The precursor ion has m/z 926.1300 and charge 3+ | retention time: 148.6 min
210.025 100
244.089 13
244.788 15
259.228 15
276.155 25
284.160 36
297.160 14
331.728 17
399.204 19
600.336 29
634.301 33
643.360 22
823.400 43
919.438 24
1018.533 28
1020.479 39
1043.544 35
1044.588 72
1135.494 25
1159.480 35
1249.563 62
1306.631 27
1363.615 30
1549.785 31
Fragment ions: y2 276.155, y5 634.301, y9 1020.479, y10 1135.494, y11 1249.563, y15++ 823.400, b8 919.438, b9 1018.533, b3-H2O 284.160
Possible peptides:
* ITSFVQDQVIPSVLNDTDAVTQEEK, strong
PTMs: none
Bond coverage: 8 of 24
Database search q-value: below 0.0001
Protein: TBC1 domain family member 15 (tbc-14, A0A164D380)
Position in protein: 224-248

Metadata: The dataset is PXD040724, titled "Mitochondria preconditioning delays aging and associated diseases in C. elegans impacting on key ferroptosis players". The sample material stems from Caenorhabditis elegans. Experimental condition: material: whole worms; extract: tryptic digest of worm lysate. Protein digestion was performed with trypsin. The experiment used Q Exactive as its mass spectrometer.